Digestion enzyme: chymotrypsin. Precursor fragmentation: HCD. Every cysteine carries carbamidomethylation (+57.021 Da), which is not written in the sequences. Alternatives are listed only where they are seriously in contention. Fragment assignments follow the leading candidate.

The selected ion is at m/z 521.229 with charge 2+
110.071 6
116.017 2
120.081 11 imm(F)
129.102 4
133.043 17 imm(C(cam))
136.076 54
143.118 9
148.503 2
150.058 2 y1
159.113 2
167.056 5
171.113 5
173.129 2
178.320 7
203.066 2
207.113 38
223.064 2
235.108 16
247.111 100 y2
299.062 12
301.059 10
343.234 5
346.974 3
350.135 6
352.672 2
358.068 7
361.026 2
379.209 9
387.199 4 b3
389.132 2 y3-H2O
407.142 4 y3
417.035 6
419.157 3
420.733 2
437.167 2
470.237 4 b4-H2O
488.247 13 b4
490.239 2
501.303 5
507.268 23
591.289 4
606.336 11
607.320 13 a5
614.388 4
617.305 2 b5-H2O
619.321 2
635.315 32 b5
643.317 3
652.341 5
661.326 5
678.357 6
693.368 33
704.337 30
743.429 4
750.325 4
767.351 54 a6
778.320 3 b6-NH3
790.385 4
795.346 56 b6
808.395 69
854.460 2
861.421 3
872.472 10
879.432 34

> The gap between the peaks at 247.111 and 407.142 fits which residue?
The difference is 160.031, which corresponds to cysteine (C) with carbamidomethylation, residue mass 160.031.

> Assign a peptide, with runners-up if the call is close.
RTETFCPM
Assignment confidence: secure

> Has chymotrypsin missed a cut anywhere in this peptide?
1 (after F5).

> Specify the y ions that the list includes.
y1, y2 and y3.

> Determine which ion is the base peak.
It is y2 at m/z 247.111: the last 2 residues (PM), charge 1+.

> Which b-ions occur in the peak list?
b3, b4, b5 and b6.